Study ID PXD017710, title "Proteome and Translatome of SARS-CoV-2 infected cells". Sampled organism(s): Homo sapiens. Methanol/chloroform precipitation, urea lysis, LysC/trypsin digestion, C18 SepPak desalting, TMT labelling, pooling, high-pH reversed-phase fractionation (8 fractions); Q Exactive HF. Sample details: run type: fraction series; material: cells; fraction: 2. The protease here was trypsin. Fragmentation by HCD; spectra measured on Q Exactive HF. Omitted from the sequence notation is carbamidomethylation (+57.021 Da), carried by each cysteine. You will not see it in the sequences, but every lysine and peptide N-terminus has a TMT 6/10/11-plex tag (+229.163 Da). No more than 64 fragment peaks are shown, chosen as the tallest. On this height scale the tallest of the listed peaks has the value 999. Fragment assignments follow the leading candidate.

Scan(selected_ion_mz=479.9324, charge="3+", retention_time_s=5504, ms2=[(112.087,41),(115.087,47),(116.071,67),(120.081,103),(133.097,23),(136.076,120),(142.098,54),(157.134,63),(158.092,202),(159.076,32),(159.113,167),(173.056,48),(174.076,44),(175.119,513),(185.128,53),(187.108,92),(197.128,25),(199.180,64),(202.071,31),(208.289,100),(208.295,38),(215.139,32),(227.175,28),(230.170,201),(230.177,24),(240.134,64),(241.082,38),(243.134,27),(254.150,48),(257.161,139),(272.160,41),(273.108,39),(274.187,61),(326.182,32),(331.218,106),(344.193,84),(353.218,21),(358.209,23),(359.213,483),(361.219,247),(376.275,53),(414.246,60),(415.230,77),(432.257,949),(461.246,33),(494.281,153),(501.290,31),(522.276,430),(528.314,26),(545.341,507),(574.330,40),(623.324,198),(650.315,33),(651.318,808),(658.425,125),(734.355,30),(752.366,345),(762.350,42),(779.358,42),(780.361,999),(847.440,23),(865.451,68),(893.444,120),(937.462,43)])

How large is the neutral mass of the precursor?
1436.775 Da, calculated as (m/z − 1.00728) × 3.

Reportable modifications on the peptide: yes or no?
Negative.

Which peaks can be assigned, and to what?
780.36 [b4], 432.26 [y4], 651.32 [b3], 175.12 [y1], 545.34 [y5], 359.21 [b1], 522.28 [b2], 752.37 [a4], 361.22 [y3], 158.09 [y1-NH3], 230.17 [whole tag], 623.32 [a3], 159.11 [SV-CO internal], 494.28 [a2], 257.16 [y2-NH3], 658.43 [y6], 893.44 [b5], 136.08 [imm(Y)], 331.22 [a1], 187.11 [SV internal], 344.19 [y3-NH3], 415.23 [y4-NH3], 865.45 [a5], 199.18 [LL-CO internal], 157.13 [LA-CO internal], 274.19 [y2], 414.25 [y4-H2O], 185.13 [LA internal], 254.15 [LAS-H2O internal], 762.35 [b4-H2O], 272.16 [LAS internal], 112.09 [imm(R-NH3)], 159.08 [AS internal], 215.14 [EL-CO internal], 227.18 [LL internal], 243.13 [EL internal], 528.31 [y5-NH3]

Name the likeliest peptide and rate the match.
EYEELLASVR
Confidence in the match: 99%

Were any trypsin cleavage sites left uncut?
It has none.